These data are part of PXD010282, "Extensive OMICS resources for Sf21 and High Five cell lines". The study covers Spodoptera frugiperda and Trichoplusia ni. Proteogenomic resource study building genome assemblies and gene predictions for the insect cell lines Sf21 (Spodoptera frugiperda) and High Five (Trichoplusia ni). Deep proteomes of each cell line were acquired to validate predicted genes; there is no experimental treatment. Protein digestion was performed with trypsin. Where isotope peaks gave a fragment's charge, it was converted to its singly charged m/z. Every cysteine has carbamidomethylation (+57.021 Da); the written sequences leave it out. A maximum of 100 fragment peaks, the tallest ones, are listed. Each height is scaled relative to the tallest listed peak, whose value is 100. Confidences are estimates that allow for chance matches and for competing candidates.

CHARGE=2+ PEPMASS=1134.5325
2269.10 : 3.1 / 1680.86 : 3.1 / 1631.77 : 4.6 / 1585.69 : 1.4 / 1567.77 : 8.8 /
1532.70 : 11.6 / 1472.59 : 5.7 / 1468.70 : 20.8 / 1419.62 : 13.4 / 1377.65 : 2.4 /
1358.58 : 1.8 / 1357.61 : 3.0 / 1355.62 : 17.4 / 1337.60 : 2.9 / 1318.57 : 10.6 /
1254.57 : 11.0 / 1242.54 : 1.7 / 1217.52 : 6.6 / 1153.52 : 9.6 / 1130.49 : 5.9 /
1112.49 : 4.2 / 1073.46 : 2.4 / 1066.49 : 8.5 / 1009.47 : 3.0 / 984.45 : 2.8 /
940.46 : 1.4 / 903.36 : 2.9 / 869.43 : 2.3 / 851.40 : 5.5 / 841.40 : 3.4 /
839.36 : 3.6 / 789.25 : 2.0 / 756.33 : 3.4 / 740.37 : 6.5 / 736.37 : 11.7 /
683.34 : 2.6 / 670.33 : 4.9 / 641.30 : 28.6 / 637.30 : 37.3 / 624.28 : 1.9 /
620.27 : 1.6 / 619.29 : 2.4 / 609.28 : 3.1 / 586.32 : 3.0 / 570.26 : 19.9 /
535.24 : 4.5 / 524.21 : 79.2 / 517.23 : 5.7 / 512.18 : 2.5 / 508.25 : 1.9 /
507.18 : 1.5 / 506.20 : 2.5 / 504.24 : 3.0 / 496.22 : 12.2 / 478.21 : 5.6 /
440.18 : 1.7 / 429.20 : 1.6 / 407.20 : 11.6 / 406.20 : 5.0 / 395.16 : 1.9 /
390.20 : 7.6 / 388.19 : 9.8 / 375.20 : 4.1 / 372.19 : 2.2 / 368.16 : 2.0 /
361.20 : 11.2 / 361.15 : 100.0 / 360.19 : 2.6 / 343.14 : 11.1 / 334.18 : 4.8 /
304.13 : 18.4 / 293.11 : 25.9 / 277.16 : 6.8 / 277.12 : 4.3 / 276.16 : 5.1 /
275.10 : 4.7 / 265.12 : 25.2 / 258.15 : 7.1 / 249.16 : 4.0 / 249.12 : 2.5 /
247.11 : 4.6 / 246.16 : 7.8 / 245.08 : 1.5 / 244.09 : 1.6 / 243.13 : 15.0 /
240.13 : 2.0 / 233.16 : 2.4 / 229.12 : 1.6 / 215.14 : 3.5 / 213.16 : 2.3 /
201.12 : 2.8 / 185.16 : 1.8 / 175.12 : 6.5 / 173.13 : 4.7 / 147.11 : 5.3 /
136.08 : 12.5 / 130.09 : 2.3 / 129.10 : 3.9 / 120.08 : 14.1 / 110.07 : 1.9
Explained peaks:
  361.15 b3
  524.21 b4
  637.30 b5
  641.30 y5
  1468.70 y14-CH4SO
  304.13 b2
  1355.62 y13-CH4SO
  120.08 Imm-F
  1419.62 y13
  136.08 Imm-Y
  496.22 a4
  736.37 b6
  1532.70 y14
  343.14 b3-H2O
  1254.57 y12-CH4SO
  1318.57 y12
  1153.52 y11-CH4SO
  1567.77 y15-CH4SO
  1066.49 y10-CH4SO
  246.16 y2
  277.16 internal YL
  1217.52 y11
  175.12 y1
  1130.49 y10
  334.18 internal GYL
  1631.77 y15
  375.20 y3
  249.16 internal YL-CO
  839.36 y7-CH4SO
  215.14 internal LT
  756.33 y6
  1680.86 y16-CH4SO
  1009.47 y9-CH4SO
  504.24 y4
  903.36 y7
  506.20 b4-H2O
  1073.46 y9
  619.29 b5-H2O
  213.16 internal LV
  110.07 Imm-H
  624.28 y5-NH3
  185.16 internal LV-CO
  620.27 b5-NH3
  507.18 b4-NH3
Best hit: [Formyl]-QFGYLVLTTSGGIM[Oxidation]DHEEAR
Conf.: 90%
Also possible: none close
Modified residues: formylation on the N-terminus and oxidation on M14 | Share of listed intensity explained: 65% | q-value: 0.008 | Source protein: 40S ribosomal protein S15Aa (LOC118267106, A0A2H1VY86) | Species: Spodoptera frugiperda | Neutral mass: 2267.050 Da